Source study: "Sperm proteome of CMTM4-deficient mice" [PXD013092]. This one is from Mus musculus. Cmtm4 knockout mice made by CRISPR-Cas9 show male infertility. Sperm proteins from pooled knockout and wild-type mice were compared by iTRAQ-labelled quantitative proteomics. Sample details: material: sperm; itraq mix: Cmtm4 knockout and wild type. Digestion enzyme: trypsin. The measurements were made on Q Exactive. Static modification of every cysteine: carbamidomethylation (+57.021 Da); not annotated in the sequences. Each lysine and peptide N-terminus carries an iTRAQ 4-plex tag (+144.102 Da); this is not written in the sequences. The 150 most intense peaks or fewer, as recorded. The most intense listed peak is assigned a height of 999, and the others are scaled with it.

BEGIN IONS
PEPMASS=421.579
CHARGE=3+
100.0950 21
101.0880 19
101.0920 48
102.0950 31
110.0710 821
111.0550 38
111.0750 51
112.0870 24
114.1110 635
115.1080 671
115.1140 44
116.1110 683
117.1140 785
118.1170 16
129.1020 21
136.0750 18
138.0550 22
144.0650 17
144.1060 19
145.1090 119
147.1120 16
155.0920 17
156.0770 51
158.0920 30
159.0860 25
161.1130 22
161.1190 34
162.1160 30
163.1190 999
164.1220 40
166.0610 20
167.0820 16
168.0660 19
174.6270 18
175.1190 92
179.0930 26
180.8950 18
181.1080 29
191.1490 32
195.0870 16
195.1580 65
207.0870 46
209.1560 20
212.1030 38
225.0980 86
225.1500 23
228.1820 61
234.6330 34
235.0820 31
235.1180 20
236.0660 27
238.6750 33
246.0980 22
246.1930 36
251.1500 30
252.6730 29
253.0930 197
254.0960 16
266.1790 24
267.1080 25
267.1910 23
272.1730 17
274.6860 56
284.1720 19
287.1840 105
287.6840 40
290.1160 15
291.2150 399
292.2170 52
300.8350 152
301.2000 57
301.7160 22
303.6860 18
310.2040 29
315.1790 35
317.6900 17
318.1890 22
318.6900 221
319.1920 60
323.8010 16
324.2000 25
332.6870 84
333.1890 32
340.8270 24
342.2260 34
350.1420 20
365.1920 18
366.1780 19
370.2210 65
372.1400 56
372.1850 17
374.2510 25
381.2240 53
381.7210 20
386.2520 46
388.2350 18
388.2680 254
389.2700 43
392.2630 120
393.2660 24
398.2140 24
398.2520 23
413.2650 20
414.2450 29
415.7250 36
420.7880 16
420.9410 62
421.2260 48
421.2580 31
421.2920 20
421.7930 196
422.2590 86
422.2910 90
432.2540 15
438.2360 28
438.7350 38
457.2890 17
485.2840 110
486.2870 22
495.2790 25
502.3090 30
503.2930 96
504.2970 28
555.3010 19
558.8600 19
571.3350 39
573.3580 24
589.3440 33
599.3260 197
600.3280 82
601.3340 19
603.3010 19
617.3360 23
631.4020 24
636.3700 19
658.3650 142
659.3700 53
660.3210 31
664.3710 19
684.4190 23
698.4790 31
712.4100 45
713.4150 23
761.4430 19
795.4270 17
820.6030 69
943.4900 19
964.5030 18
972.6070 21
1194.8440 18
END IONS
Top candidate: KSCPNPK
Chance of being right: 90%
Modified residues: only the fixed ones
Chemical formula: C46[13C]9H95N14[15N]3O14S
Theoretical neutral mass: 1261.7178 Da
Explained intensity: 37%
Cleavages seen: 6 of 6
Ion assignments:
tag reporter: 117.1140
tag reporter: 116.1110
tag reporter: 115.1080
tag reporter: 114.1110
y1: 291.2150
y2: 388.2680
whole tag: 145.1090
y3-17: 485.2840
b3^2: 332.6870
y1+i: 292.2170
tag reporter: 115.1140
y2+i: 389.2700
b3^2+i: 333.1890
y3: 502.3090
b2^2: 252.6730
b5^2: 438.2360
y3-17+i: 486.2870
b1^2: 209.1560
a3: 636.3700
b3: 664.3710
tag reporter+i: 118.1170